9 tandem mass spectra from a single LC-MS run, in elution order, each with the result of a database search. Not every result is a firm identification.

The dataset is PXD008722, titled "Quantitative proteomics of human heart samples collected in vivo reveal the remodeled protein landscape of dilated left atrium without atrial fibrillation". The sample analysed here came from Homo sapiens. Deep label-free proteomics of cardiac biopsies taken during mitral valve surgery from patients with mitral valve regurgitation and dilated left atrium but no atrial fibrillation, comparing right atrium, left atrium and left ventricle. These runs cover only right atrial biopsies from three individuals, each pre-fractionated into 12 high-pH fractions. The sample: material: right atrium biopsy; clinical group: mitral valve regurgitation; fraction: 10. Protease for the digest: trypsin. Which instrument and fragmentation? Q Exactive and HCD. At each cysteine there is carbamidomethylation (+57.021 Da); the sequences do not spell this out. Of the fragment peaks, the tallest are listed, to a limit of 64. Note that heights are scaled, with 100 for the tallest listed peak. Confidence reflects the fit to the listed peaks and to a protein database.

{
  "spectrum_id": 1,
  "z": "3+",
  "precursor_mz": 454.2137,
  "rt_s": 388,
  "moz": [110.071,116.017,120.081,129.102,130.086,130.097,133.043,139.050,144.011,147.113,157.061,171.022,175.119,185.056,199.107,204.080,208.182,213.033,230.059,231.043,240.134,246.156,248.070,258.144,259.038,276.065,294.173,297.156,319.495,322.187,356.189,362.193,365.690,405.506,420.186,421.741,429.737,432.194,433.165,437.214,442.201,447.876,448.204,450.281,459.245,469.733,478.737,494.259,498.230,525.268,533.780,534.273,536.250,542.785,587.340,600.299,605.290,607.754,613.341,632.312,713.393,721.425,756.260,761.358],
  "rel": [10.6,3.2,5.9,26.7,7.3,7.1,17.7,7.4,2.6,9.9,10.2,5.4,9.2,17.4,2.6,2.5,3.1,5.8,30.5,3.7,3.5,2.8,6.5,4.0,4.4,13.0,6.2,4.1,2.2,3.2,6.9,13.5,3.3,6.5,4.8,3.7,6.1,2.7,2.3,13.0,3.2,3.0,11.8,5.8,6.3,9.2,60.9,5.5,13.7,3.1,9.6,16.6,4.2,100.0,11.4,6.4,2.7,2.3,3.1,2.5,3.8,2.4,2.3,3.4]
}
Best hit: CDPERDHFRK picked at isotope +1, probability 0.99
Explained peaks: 110.071 imm H; 120.081 imm F; 129.102 y1-18; 130.086 y1-17; 133.043 a1; 147.113 y1; 248.070 a2; 276.065 b2; 294.173 y4(2+); 362.193 y8(3+); 429.737 y6(2+); 447.876 prec-18(3+); 448.204 prec-17(3+); 450.281 y3; 494.259 y7(2+); 498.230 DPER internal; 533.780 y8-18(2+); 534.273 y8-17(2+); 542.785 y8(2+); 587.340 y4; 600.299 y9(2+); 756.260 b6-17

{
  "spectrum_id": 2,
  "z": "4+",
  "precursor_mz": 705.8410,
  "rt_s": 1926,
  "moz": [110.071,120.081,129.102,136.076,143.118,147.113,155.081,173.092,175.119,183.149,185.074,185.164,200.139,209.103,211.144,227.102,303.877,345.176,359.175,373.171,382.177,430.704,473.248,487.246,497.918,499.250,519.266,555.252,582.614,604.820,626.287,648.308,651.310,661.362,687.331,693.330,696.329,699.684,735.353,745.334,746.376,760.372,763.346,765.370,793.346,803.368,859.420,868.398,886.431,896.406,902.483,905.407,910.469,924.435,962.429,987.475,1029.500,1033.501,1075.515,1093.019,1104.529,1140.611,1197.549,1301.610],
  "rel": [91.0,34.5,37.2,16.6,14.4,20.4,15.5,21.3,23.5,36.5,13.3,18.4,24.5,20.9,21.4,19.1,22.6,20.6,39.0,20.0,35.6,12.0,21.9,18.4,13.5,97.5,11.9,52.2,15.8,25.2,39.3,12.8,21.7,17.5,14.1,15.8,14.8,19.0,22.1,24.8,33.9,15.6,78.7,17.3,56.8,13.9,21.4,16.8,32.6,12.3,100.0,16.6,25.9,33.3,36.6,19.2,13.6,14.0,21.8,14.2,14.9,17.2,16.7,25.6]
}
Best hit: REGPDAHPILAAD(-h2o)GHPELGPDGHPGPGTA, probability 0.35
Explained peaks: 110.071 imm H; 155.081 GP internal; 173.092 y2-18; 183.149 PI-28 internal; 209.103 AH internal; 211.144 PI internal; 227.102 PE internal; 345.176 y4; 373.171 b7-18(2+); 382.177 b7(2+); 430.704 b8(2+); 487.246 b9(2+); 499.250 y6; 555.252 b5; 582.614 b17(3+); 626.287 b6; 651.310 y14(2+); 693.330 y8; 735.353 a7; 745.334 b7-18; 760.372 b15(2+); 763.346 b7; 905.407 y10; 924.435 y20(2+); 962.429 y11; 1029.500 y22(2+); 1075.515 y12; 1093.019 b22(2+); 1301.610 y14

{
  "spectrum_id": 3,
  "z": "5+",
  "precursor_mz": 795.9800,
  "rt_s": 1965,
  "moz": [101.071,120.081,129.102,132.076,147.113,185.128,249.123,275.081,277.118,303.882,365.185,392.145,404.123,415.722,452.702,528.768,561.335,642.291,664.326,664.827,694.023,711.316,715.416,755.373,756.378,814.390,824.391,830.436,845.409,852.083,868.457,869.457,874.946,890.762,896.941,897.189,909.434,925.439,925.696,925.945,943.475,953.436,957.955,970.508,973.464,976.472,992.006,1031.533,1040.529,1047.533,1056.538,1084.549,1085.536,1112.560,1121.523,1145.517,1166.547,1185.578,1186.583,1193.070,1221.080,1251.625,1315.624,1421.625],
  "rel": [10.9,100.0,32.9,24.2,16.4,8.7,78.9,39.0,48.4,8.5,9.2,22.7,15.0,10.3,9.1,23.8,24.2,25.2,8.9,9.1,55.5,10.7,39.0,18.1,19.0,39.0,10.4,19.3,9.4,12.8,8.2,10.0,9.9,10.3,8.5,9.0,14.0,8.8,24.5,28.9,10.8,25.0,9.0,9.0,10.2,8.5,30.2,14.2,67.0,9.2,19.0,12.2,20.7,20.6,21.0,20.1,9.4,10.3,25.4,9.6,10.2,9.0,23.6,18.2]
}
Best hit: FEDYLREPAQGDLGCGSPPHRPPAPSSPEGPDTGQKK picked at isotope +1, probability 0.99
Explained peaks: 101.071 imm Q; 120.081 imm F; 129.102 y1-18; 147.113 y1; 249.123 a2; 275.081 GCG internal; 277.118 b2; 392.145 b3; 415.722 y8(2+); 528.768 y10(2+); 561.335 y5; 664.326 y13(2+); 664.827 y13(2+) 13C; 694.023 y20(3+); 711.316 b12(2+); 756.378 y7-17; 814.390 y24(3+); 824.391 b6; 830.436 y8; 852.083 y25(3+); 874.946 y17(2+); 909.434 y27(3+); 925.439 a7; 943.475 y18(2+); 953.436 b7; 992.006 y19(2+); 1031.533 y20-18(2+); 1040.529 y20(2+); 1056.538 y10; 1112.560 y22(2+); 1121.523 b9; 1221.080 y24(2+); 1315.624 b24-18(2+); 1421.625 b12

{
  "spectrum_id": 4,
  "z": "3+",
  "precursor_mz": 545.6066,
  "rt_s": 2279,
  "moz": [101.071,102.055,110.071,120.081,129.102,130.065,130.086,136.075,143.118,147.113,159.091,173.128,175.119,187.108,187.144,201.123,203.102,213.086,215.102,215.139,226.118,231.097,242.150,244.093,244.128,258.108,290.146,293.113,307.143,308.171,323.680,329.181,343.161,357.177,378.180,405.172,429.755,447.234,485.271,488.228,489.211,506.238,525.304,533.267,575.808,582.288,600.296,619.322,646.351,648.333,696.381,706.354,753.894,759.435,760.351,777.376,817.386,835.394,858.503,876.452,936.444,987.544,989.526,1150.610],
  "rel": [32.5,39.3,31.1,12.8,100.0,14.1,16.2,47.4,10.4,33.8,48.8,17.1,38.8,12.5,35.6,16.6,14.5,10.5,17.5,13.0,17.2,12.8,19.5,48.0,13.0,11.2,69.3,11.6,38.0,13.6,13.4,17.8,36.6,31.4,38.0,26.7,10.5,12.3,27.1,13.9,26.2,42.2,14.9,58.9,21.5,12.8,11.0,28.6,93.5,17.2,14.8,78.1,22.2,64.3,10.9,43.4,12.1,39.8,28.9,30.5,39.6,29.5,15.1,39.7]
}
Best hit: VN(deam)QIGSVTESIQACK, probability 0.50; alternatively VN(deam)QIGSVTESLQACK, probability 0.50
Explained peaks for the leading candidate: 101.071 imm Q; 102.055 imm E; 129.102 y1-18; 130.086 y1-17; 147.113 y1; 187.108 a2; 215.102 b2; 226.118 GSV-18 internal; 244.128 GSV internal; 307.143 y2; 329.181 SIQ internal; 343.161 b3; 357.177 N(deam)QI internal; 378.180 y3; 488.228 y4-18; 489.211 y4-17; 506.238 y4; 582.288 b6-18; 600.296 b6; 619.322 y5; 706.354 y6; 817.386 y7-18; 835.394 y7; 936.444 y8

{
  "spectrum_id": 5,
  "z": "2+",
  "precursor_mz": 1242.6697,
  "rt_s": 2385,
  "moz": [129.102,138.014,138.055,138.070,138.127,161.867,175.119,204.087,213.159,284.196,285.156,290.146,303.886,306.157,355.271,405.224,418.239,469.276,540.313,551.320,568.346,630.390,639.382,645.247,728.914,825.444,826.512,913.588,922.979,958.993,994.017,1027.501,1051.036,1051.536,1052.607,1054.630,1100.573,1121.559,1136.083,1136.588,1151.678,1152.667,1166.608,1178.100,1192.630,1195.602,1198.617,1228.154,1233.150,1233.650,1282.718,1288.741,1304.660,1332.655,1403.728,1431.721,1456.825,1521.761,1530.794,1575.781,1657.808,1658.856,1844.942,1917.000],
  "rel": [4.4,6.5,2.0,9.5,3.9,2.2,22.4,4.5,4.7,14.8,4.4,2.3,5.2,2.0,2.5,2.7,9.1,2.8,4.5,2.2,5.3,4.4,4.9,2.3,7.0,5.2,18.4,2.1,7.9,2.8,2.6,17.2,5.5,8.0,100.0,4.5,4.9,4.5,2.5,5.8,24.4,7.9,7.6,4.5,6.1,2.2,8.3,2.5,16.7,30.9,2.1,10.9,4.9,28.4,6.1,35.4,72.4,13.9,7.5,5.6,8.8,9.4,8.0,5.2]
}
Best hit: VLAVNAAGESDPAHVPEPVLVKDR picked at isotope +1, probability 0.99
Explained peaks: 175.119 y1; 213.159 b2; 284.196 b3; 285.156 AVN internal; 290.146 y2; 306.157 PAH internal; 405.224 PAHV internal; 418.239 y3; 551.320 b6-17; 568.346 b6; 630.390 y5; 639.382 b7; 728.914 y13(2+); 825.444 b9; 826.512 y7; 922.979 y17(2+); 994.017 y19(2+); 1027.501 b11; 1051.036 y20(2+); 1051.536 y20(2+) 13C; 1052.607 y9; 1100.573 y21(2+); 1136.083 y22(2+); 1136.588 y22(2+) 13C; 1151.678 y10; 1192.630 y23(2+); 1195.602 b13; 1233.150 prec-18(2+); 1233.650 prec-17(2+); 1288.741 y11; 1304.660 a14; 1332.655 b14; 1403.728 a15; 1431.721 b15; 1456.825 y13; 1657.808 b17; 1844.942 y17

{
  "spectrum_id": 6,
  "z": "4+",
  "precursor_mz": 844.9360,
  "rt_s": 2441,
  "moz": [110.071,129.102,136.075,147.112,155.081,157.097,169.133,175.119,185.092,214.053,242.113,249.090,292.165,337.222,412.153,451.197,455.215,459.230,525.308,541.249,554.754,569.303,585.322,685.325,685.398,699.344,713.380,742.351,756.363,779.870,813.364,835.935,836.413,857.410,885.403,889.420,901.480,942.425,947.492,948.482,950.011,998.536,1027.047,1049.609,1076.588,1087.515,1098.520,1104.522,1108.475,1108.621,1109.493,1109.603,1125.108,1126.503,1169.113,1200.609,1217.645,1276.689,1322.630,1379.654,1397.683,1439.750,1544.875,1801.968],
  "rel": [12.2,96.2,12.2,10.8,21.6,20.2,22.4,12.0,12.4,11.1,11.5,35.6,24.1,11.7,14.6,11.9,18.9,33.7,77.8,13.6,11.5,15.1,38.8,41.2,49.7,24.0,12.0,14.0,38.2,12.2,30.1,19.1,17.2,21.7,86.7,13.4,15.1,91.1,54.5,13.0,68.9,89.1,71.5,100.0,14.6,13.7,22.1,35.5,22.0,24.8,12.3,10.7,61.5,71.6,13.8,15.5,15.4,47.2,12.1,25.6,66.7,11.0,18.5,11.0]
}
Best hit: RGSGTPEAEGPSPVGPPPCPSPTIPGPLPTPSRK picked at isotope +2, probability 0.90
Explained peaks: 129.102 y1-18; 147.112 y1; 155.081 GP internal; 157.097 VG internal; 185.092 PS internal; 242.113 GPS internal; 292.165 PPP internal; 459.230 b5; 525.308 y10(2+); 554.754 b12-18(2+); 685.325 b7; 685.398 y6; 756.363 b8; 857.410 a9; 885.403 b9; 901.480 y17(2+); 942.425 b10; 950.011 y18(2+); 998.536 y19(2+); 1027.047 y20(2+); 1049.609 y10; 1076.588 y21(2+); 1098.520 a12; 1109.493 b12-17; 1125.108 y22(2+); 1126.503 b12; 1322.630 b14; 1379.654 b15; 1544.875 y15; 1801.968 y17

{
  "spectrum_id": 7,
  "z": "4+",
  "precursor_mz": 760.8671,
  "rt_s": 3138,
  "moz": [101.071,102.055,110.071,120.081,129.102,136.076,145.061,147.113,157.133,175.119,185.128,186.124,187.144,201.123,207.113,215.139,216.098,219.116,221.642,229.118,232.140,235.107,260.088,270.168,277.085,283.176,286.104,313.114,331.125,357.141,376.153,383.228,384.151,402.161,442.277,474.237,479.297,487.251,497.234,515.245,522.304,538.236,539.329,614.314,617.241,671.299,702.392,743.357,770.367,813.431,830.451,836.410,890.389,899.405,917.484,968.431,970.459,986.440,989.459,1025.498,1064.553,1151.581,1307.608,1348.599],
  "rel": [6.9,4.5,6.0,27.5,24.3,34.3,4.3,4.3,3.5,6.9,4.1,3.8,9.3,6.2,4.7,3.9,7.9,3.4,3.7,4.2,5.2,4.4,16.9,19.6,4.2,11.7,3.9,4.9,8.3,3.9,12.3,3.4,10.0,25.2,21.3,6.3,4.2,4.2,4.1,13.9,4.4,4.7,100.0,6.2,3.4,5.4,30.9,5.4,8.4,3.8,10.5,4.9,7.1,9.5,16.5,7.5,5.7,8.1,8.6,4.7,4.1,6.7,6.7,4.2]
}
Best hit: SGDAAIVEM(ox)VPGKPMCVESFSQYPPLGR picked at isotope +2, probability 0.99
Explained peaks: 101.071 imm Q; 102.055 imm E; 120.081 imm F; 136.076 imm Y; 145.061 b2; 157.133 AI-28 internal; 175.119 y1; 185.128 AI internal; 186.124 GK internal; 201.123 VE-28 internal; 207.113 SF-28 internal; 216.098 SQ internal; 221.642 y4(2+); 229.118 VE internal; 232.140 y2; 235.107 SF internal; 260.088 b3; 270.168 y5(2+); 277.085 EM(ox) internal; 283.176 PGK internal; 313.114 b4-18; 331.125 b4; 376.153 VEM(ox) internal; 384.151 b5-18; 402.161 b5; 442.277 y4; 487.251 a6; 497.234 b6-18; 515.245 b6; 522.304 y5-17; 539.329 y5; 614.314 b7; 617.241 PMCVE internal; 671.299 PGKPMC internal; 702.392 y6; 743.357 b8; 770.367 y13(2+); 813.431 y7-17; 830.451 y7; 890.389 b9; 917.484 y8; 989.459 b10; 1025.498 y18(2+); 1064.553 y9; 1151.581 y10

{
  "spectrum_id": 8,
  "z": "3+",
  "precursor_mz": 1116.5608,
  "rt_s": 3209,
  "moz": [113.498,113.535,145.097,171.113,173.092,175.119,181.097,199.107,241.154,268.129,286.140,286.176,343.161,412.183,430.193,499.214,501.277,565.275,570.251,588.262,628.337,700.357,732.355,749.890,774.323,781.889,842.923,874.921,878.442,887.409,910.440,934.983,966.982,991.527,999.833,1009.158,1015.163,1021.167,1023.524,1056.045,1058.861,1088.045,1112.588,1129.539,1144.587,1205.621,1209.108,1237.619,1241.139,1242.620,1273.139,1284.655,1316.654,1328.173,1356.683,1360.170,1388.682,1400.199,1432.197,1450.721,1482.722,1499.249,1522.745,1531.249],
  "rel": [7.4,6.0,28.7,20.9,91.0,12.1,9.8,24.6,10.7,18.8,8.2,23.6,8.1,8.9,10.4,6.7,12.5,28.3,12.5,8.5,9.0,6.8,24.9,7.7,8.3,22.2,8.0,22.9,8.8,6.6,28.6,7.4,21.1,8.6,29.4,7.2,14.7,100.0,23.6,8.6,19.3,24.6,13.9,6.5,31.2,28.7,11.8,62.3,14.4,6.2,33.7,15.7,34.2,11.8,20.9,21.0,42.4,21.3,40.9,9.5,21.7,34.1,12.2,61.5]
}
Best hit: TALPTSGSSAGELELLAGEVPARSPGAFDM(ox)SGVR picked at isotope +1, probability 0.95
Explained peaks: 145.097 a2; 171.113 PT-28 internal; 173.092 b2; 175.119 y1; 181.097 PT-18 internal; 199.107 PT internal; 268.129 PTS-18 internal; 286.140 PTS internal; 286.176 b3; 343.161 PTSG internal; 430.193 PTSGS internal; 501.277 y5-64; 565.275 y5; 700.357 y14-64(2+); 732.355 y14(2+); 749.890 y15-64(2+); 781.889 y15(2+); 842.923 y17-64(2+); 874.921 y17(2+); 878.442 y18-64(2+); 910.440 y18(2+); 934.983 y19-64(2+); 966.982 y19(2+); 991.527 y20-64(2+); 1021.167 y31(3+); 1023.524 y20(2+); 1056.045 y21-64(2+); 1058.861 y32(3+); 1088.045 y21(2+); 1112.588 y22-64(2+); 1144.587 y22(2+); 1205.621 y24-64(2+); 1209.108 y23(2+); 1237.619 y24(2+); 1241.139 y25-64(2+); 1273.139 y25(2+); 1284.655 y26-64(2+); 1316.654 y26(2+); 1328.173 y27-64(2+); 1356.683 y28-64(2+); 1360.170 y27(2+); 1388.682 y28(2+); 1400.199 y29-64(2+); 1432.197 y29(2+); 1450.721 y30-64(2+); 1482.722 y30(2+); 1499.249 y31-64(2+); 1522.745 y31-17(2+); 1531.249 y31(2+)

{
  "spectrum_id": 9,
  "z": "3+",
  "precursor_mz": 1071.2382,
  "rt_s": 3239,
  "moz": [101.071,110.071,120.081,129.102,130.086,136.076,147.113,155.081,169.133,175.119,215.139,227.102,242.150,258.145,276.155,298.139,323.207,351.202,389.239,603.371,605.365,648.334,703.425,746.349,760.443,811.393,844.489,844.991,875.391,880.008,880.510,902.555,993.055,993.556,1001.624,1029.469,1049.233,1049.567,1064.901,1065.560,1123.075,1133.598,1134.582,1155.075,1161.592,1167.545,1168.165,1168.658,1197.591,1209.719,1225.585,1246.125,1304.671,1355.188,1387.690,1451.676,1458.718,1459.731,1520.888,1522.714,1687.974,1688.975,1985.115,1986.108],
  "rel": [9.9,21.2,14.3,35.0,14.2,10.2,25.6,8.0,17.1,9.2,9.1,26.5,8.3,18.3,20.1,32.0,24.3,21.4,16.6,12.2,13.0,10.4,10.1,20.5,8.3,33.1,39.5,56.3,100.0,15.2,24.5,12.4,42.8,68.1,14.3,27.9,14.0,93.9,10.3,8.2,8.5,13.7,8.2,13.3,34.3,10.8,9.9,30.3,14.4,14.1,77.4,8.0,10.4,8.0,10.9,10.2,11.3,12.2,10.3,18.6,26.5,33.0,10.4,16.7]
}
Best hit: MRESALERGPVPEAPAGGPVHAVTVVTLLEK picked at isotope +1, probability 0.90
Explained peaks: 110.071 imm H; 129.102 y1-18; 130.086 y1-17; 147.113 y1; 258.145 y2-18; 276.155 y2; 298.139 PEA internal; 351.202 GPVP internal; 389.239 y3; 603.371 y5; 605.365 y11(2+); 703.425 y13(2+); 760.443 y15(2+); 844.489 y17(2+); 844.991 y17(2+) 13C; 880.008 y18(2+); 880.510 y18(2+) 13C; 902.555 y8; 993.055 y20(2+); 993.556 y20(2+) 13C; 1001.624 y9; 1064.901 prec-18(3+); 1209.719 y11; 1687.974 y17; 1688.975 y17 13C; 1985.115 y20; 1986.108 y20 13C